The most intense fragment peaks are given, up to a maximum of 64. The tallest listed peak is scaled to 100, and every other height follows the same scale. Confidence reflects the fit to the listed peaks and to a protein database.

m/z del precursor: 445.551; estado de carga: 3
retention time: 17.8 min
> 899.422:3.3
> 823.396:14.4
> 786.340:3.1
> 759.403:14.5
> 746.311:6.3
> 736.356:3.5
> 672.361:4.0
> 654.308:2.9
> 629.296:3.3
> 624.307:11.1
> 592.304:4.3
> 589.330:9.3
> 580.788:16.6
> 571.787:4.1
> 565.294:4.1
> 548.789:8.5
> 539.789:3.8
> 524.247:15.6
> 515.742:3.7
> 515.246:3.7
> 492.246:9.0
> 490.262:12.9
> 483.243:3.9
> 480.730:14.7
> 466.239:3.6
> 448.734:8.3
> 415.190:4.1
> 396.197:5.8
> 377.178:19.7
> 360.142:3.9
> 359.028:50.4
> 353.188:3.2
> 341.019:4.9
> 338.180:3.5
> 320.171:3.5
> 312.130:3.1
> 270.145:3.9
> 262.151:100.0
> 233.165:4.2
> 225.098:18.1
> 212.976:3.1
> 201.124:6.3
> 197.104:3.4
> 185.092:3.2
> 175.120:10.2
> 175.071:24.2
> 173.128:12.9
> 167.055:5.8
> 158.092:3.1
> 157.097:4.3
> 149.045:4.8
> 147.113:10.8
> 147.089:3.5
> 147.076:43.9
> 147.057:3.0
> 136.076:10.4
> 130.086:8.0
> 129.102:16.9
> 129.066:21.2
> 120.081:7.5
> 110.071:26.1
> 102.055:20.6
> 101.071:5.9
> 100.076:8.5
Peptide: SSLSHSM(ox)VIDSR
Conf.: 99%
Modified residues: oxidation on M7
Cleavages seen: 10 of 11
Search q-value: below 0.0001
Residues whose order the peaks leave open: S6-M7
Fragment assignments:
y1: 175.120
y2: 262.151
y3: 377.178
y4: 490.262
y5: 589.330
y7: 823.396
y8²⁺: 480.730
y9²⁺: 524.247
y10²⁺: 580.788
y11²⁺: 624.307
b2: 175.071
b7: 746.311
y1-NH3: 158.092
y7-CH4SO: 759.403
y8-CH4SO²⁺: 448.734
y9-CH4SO²⁺: 492.246
y9-H2O²⁺: 515.246
y10-CH4SO²⁺: 548.789
y10-H2O²⁺: 571.787
y11-CH4SO²⁺: 592.304
b3-H2O: 270.145
a2: 147.076
int. SL-CO: 173.128
int. SH-CO: 197.104
int. SL: 201.124
int. SH: 225.098
int. SHS: 312.130
int. LSH-H2O: 320.171
int. LSH: 338.180
imm. H: 110.071

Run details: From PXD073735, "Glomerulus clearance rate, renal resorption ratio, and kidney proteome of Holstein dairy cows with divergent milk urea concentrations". The sample under study is from Bos taurus. The sample: strain: German Holstein; material: kidney cortex and medulla; medium: total mixed ration, 15% crude protein. The protease used was trypsin. The instrument was Q Exactive HF.